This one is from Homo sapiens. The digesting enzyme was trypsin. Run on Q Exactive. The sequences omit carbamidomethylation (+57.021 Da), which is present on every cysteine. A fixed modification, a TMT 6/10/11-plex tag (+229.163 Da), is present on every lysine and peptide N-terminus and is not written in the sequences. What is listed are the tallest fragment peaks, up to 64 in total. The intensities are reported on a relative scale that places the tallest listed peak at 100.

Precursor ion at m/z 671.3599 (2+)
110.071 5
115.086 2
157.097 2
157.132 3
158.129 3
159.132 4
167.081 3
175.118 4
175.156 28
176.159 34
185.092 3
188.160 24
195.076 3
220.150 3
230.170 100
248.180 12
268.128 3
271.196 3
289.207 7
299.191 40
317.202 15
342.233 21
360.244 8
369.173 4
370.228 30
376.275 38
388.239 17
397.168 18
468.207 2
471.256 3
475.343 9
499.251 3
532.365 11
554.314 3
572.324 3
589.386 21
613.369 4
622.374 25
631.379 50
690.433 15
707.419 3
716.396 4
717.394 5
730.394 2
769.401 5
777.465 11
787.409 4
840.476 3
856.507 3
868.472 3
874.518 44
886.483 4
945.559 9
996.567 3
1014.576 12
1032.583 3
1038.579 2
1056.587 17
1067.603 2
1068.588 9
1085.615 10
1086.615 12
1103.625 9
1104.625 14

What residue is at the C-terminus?
That is lysine (K).

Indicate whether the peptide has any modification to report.
Yes, the peptide carries phosphorylation on S1.

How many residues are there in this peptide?
9 amino acid residues.

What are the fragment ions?
| m/z | ion |
|---|---|
| 230.17 | cleaved tag |
| 369.17 | a1 |
| 370.23 | b2-H3PO4 |
| 376.28 | y1 |
| 397.17 | b1 |
| 468.21 | b2 |
| 475.34 | y2 |
| 499.25 | internal-PSTGGV |
| 532.37 | y3 |
| 554.31 | b4-H3PO4 |
| 589.39 | y4 |
| 622.37 | p-H3PO4²⁺ |
| 690.43 | y5 |
| 769.40 | b7-H3PO4 |
| 777.47 | y6 |
| 856.51 | y7-H2O |
| 868.47 | b8-H3PO4 |
| 874.52 | y7 |
| 945.56 | y8 |

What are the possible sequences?
S(ph)APSTGGVK - 0.99

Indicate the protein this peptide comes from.
Histone H3.3 (H3-3A, P84243), residues 29 to 37.